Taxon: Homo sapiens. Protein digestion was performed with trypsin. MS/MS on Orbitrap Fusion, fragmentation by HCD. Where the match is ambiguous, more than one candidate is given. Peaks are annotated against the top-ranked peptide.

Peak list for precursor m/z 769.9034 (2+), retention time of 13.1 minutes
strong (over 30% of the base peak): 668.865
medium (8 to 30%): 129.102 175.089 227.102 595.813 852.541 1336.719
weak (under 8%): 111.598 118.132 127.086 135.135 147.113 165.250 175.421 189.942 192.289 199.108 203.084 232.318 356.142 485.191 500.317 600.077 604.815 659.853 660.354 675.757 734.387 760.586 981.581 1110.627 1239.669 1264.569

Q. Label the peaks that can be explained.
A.
129.102 y1-18
147.113 y1
175.089 a2
199.108 internal-PE-28
203.084 b2
227.102 internal-PE
356.142 internal-PEE
485.191 internal-PEEE
500.317 y5
659.853 y12-18(2+)
660.354 y12-17(2+)
668.865 y12(2+)
734.387 y13(2+)
852.541 y8
981.581 y9
1110.627 y10
1239.669 y11
1336.719 y12

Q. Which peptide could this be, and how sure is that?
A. AMPEEEPVRGPAKK
Chance of being right: 99%

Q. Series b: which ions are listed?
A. b2.

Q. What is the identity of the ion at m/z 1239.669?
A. m/z 1239.669 is labelled y11, which refers to the last 11 residues (EEEPVRGPAKK), charge 1+.

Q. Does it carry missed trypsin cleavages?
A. Yes: after R9 and K13 (2 in all).